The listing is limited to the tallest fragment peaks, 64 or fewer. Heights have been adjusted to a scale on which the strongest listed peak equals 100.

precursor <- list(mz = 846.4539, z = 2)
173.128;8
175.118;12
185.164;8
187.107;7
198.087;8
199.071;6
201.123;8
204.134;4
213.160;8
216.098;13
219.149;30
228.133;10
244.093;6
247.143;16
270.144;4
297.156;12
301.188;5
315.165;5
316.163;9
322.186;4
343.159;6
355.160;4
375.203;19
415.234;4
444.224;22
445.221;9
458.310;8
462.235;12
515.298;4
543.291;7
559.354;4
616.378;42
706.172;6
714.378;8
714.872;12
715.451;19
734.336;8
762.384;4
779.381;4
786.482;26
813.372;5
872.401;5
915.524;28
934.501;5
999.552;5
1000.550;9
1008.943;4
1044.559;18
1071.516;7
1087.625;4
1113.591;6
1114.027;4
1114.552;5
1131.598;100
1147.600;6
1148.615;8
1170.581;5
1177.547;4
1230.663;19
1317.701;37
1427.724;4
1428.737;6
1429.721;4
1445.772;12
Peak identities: 175.118 = y1 +R | 458.310 = y4 +GLI | 559.354 = y5 +T | 616.378 = y6 +G | 715.451 = y7 +V | 786.482 = y8 +A | 915.524 = y9 +E | 1044.559 = y10 +E | 1131.598 = y11 +S | 1230.663 = y12 +V | 1317.701 = y13 +S | 1445.772 = y14 +Q | 247.143 = b2 +FV | 375.203 = b3 +Q | 462.235 = b4 +S | 1113.591 = y11-H2O | 1428.737 = y14-NH3 | 714.378 = y14-H2O++ | 714.872 = y14-NH3++ | 444.224 = b4-H2O | 543.291 = b5-H2O | 219.149 = a2 | 187.107 = int(SV) | 198.087 = int(QS-H2O) | 216.098 = int(QS) | 228.133 = int(VQ) | 297.156 = int(VQS-H2O) | 315.165 = int(VQS)
Possible sequences: {"FVQSVSEEAVGTGLIR": "very high, 99%"}
Modifications: none | Formula: C74H122N20O25 | Calculated monoisotopic mass: 1690.8890 Da | Mass error: +2.5 ppm | Bond coverage: 12 of 15 | Order not shown by the fragments: F1-V2, G13-I15

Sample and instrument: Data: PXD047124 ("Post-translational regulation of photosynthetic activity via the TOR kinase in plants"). This sample is of Nicotiana benthamiana origin. Conditions of this sample: material: leaf; treatment: biotin labelling; time: 30 min; extract: streptavidin enrichment of biotinylated proteins. Enzyme: trypsin. Spectra from Q Exactive, fragmentation method HCD.